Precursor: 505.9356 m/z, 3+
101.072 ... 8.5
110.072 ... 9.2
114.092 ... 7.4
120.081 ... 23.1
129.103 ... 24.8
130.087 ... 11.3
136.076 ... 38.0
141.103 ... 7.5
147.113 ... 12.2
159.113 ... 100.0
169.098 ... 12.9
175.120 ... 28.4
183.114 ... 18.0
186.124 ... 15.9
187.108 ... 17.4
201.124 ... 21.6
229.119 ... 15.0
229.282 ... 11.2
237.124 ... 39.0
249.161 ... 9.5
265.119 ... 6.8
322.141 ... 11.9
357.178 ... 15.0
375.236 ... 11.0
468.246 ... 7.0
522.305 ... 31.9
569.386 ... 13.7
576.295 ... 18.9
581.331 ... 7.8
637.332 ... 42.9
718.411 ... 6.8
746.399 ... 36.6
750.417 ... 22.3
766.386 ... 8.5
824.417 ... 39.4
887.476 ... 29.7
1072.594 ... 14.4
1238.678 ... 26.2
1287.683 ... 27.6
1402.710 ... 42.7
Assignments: 175.120 (y(1)), 375.236 (y(3)), 522.305 (y(4)), 637.332 (y(5)), 750.417 (y(6)), 887.476 (y(7)), 1072.594 (y(8)), 1287.683 (y(10)), 1402.710 (y(11)), 229.119 (b(2)), 766.386 (b(6)), 201.124 (a(2)), 101.072 (immonium Q), 110.072 (immonium H), 120.081 (immonium F)
Peptide call: LDSQK[Carbamidomethyl]HIDFSLR (prob. 0.85)
PTMs: carbamidomethylation on K5
Calculated mass: 1514.7841 Da
Error: +0.5 ppm
Share of listed intensity explained: 40%
Bond coverage: 9 of 11
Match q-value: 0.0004
Protein: Small ribosomal subunit protein uS4 (Rps9, Q6ZWN5)
Observed mass: 1514.785 Da
Order not shown by the fragments: S3-Q4, S10-L11

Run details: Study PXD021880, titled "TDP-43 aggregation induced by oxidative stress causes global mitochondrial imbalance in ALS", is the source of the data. The sample comes from Mus musculus. Proteolytic enzyme: trypsin. MS/MS acquired on Q Exactive HF. Where isotope peaks gave a fragment's charge, it was converted to its singly charged m/z.